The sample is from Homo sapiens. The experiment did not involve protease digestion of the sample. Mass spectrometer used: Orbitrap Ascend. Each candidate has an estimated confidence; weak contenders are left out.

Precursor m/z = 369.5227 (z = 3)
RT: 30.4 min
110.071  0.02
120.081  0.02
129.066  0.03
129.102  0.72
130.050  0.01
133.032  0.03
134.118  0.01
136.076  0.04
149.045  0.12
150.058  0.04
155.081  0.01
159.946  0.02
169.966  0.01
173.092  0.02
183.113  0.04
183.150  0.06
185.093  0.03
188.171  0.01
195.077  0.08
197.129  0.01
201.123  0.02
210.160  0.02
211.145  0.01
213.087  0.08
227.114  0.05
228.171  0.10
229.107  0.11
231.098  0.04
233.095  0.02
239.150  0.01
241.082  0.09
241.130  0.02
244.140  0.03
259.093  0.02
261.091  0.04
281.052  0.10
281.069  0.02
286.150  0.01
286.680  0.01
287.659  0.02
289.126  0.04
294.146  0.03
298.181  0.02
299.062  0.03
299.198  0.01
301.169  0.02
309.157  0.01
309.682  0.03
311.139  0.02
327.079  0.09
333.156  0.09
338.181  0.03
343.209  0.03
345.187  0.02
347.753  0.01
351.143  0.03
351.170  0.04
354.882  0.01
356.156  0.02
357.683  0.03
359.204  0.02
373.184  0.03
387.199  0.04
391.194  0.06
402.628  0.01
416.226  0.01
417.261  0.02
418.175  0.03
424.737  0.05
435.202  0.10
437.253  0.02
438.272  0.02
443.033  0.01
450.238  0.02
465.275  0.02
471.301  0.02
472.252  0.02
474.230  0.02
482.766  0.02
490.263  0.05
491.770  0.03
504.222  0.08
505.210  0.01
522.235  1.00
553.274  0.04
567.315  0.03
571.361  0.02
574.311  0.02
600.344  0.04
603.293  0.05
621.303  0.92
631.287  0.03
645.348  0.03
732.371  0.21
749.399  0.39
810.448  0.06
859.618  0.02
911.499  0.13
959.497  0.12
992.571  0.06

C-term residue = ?
Methionine, written M.

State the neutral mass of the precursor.
Using (m/z − 1.00728) × 3, the mass is 1105.546 Da.

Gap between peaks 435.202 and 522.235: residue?
The step is 87.033; serine (S) has residue mass 87.032 and matches it.

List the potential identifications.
{"EEVKVSREM": "near certain"}

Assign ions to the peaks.
y4 at 522.235; y5 at 621.303; y6 at 749.399; y6-NH3 at 732.371; y8-H2O at 959.497; internal-VK at 228.171; y3 at 435.202; b2-H2O at 241.082; y4-H2O at 504.222; b7-H2O at 810.448; y5-H2O at 603.293; y7²⁺ at 424.737; a2 at 231.098; y1 at 150.058; y2-H2O at 261.091; internal-SRE at 373.184; internal-SR at 244.140; y3-NH3 at 418.175; internal-VSR at 343.209; b5-H2O at 567.315; internal-VSRE at 472.252; b2 at 259.093; internal-KVSR at 471.301; y7-NH3²⁺ at 416.226; y4-NH3 at 505.210; internal-RE at 286.150